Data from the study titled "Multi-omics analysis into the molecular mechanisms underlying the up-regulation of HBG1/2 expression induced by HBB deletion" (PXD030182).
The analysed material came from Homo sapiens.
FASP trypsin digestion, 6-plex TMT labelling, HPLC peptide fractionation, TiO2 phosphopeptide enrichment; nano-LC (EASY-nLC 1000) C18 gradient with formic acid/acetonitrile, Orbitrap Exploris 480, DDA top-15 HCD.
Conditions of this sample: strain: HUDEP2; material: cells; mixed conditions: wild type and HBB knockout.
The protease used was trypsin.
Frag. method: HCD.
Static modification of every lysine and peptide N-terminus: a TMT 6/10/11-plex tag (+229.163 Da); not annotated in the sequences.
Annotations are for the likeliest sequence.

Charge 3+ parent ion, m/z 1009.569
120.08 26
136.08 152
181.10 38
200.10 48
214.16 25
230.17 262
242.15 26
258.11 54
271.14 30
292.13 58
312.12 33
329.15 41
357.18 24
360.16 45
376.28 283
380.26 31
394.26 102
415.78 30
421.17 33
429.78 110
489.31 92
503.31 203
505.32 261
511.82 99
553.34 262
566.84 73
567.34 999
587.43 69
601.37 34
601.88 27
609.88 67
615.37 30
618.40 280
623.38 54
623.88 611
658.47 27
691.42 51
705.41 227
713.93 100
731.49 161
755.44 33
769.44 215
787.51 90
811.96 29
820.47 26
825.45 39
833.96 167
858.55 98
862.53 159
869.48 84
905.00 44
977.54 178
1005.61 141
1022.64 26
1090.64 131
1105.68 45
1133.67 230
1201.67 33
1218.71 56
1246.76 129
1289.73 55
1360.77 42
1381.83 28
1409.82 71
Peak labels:
F immonium 120.08
Y immonium 136.08
int(AQ) 200.10
int(QL-CO) 214.16
tag ion 230.17
int(QL) 242.15
int(QE) 258.11
int(AAQ) 271.14
int(YQ) 292.13
int(QEA) 329.15
int(QLD) 357.18
int(LDM) 360.16
y1 376.28
b3^2+ 394.26
int(YQE) 421.17
b4^2+ 429.78
b5^2+ 503.31
y2 505.32
b6^2+ 567.34
b1 587.43
y3-NH3 601.37
b7-NH3^2+ 615.37
y3 618.40
b7^2+ 623.88
b2 658.47
b8^2+ 705.41
y4 731.49
b9^2+ 769.44
b3 787.51
b10-NH3^2+ 825.45
b10^2+ 833.96
b4 858.55
y5 862.53
b11^2+ 869.48
b12^2+ 905.00
b5 1005.61
y7 1090.64
a6 1105.68
b6 1133.67
y8-NH3 1201.67
b7 1246.76
y9 1289.73
y10 1360.77
a8 1381.83
b8 1409.82
Likeliest peptide: KAEAFQLYQEAAQLDMLLEK
P(correct): 0.99
Could also be: none found
Elemental formula: C129[13C]12H227N28[15N]3O39S
Monoisotopic mass: 3025.6767 Da
Explained intensity: 82%
Taxon: Homo sapiens